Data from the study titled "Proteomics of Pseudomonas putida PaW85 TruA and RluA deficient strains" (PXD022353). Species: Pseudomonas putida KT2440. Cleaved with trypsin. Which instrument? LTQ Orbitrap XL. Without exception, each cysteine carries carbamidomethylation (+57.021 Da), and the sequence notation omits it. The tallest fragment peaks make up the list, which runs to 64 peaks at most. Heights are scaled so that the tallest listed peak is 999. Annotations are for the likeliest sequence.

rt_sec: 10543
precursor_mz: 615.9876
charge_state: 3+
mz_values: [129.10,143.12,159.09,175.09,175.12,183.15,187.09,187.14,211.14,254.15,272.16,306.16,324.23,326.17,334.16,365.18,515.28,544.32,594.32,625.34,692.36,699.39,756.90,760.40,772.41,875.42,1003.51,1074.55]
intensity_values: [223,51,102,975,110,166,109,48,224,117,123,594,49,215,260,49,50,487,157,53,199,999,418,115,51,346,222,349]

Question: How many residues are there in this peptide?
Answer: A total of 16 residues.

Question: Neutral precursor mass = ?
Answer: Neutral mass: 1844.941 Da; formula: (m/z − 1.00728) × 3.

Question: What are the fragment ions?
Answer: y1 +R at 175.12; y5 at 544.32; y7 +TN[Deamidated] at 760.40; y8 +D at 875.42; y9 +K at 1003.51; y10 +A at 1074.55; y11²⁺ +L at 594.32; y13²⁺ +PL at 699.39; y14²⁺ +D at 756.90; b2 +FW at 334.16; b6 at 772.41; a2 at 306.16; internal PL-CO at 183.15; internal PL at 211.14; internal PLL at 324.23; internal DPL at 326.17; imm(W) at 159.09

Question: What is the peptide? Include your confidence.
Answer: FWDPLLAKDTN[Deamidated]GALQR
Probability correct: 0.98